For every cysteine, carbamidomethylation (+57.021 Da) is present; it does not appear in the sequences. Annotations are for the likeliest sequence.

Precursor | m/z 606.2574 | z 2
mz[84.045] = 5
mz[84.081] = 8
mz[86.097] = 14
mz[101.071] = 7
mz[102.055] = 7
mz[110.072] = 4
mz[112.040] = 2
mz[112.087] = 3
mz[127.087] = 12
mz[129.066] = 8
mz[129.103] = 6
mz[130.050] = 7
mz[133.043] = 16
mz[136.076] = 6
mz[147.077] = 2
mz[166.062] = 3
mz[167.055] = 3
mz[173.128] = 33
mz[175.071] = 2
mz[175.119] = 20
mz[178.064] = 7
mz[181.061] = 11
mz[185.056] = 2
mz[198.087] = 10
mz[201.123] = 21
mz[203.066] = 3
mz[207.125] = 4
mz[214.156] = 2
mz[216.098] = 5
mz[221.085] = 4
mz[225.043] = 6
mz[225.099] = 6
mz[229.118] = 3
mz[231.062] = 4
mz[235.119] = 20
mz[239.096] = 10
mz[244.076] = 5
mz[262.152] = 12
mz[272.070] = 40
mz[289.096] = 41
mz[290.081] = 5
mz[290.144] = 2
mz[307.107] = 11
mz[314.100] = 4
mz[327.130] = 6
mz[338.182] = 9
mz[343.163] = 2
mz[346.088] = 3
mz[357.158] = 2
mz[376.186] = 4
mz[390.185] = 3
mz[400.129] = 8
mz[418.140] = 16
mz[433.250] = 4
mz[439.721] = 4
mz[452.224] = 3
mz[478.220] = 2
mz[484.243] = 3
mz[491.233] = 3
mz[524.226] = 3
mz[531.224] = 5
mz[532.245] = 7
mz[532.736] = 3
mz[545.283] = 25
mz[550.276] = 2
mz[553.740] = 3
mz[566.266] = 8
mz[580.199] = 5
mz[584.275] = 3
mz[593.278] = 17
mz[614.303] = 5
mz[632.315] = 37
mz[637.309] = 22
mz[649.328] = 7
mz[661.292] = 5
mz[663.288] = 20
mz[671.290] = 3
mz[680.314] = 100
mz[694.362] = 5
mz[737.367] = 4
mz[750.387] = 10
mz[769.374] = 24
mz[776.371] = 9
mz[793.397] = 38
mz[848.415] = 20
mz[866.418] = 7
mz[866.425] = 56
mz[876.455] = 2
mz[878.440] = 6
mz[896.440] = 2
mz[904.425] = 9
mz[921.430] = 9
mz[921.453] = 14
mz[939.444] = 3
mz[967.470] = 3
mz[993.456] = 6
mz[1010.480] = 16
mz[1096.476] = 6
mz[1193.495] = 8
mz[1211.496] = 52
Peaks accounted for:
m/z 175.12: y1 +R
m/z 262.15: y2 +S
m/z 545.28: y4 +PW
m/z 632.32: y5 +S
m/z 769.37: y6 +H
m/z 866.43: y7 +P
m/z 491.23: y8^2+ +D
m/z 1096.48: y9 +D
m/z 231.06: b2 +DD
m/z 346.09: b3 +D
m/z 580.20: b5 +PH
m/z 614.30: y5-18
m/z 376.19: y6-18^2+
m/z 848.42: y7-18
m/z 203.07: a2
m/z 110.07: H immonium
m/z 112.09: R-17 immonium
Best candidate: DDDPHSPWSR - 99%
Chemical formula: C51H70N16O19 | Error: -0.1 ppm | Share of listed intensity explained: 22% | Backbone bonds with an ion: 8 of 9

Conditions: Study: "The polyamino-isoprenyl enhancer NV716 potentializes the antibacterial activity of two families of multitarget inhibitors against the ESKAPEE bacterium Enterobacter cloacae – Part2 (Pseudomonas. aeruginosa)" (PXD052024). This one is from Pseudomonas aeruginosa BWHPSA046. Sample conditions: strain: PAO1; material: total cell lysate; extract: streptavidin enrichment of desthiobiotin-clicked proteins. Protein digestion was performed with trypsin. Instrument of acquisition: Q Exactive Plus. These are deconvoluted peaks, so an ion of higher charge, the precursor included, can appear at its 1+ m/z.